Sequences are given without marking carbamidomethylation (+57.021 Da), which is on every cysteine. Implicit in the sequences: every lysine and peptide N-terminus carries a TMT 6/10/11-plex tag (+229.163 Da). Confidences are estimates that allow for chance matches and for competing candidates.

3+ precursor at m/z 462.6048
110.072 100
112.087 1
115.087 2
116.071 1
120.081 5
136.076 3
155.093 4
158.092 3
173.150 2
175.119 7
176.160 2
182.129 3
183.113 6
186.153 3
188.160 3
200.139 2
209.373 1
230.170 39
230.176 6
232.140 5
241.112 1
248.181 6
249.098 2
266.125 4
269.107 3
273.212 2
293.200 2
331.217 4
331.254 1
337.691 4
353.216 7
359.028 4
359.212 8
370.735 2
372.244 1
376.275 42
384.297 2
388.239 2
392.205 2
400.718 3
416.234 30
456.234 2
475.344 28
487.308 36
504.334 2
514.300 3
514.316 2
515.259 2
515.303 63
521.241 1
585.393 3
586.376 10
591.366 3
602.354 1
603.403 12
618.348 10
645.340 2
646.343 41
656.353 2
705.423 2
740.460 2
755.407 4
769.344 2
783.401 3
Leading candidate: EGVMHQVK, firm
Molecular formula: C55[13C]8H106N14[15N]2O16S | Monoisotopic mass: 1384.7903 Da | Bond coverage: 7 of 7 | Protein: E3 ubiquitin-protein ligase TRIP12 (TRIP12, Q14669) | Protein positions: 924-931 | Organism: Homo sapiens | Residues the ladder does not order: none
Labelled peaks:
110.072,imm(H)
230.170,whole tag
241.112,int MH-28
266.125,int HQ
269.107,int MH
331.217,a1
359.212,b1
370.735,y4^2+
376.275,y1
388.239,a2
392.205,b5^2+
416.234,b2
456.234,b6^2+
475.344,y2
487.308,a3
514.300,y7^2+
515.303,b3
585.393,y3-18
586.376,y3-17
603.403,y3
618.348,a4
646.343,b4
740.460,y4
755.407,a5
783.401,b5

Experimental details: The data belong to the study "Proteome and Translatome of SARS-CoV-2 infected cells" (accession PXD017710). Sampled organism(s): Homo sapiens. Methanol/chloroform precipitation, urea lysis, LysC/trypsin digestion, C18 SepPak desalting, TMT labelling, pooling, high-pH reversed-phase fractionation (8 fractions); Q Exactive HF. Sample conditions: run type: fraction series; material: cells; fraction: 4. Protease used: trypsin. Tandem mass spectra were obtained on Q Exactive HF by means of HCD fragmentation.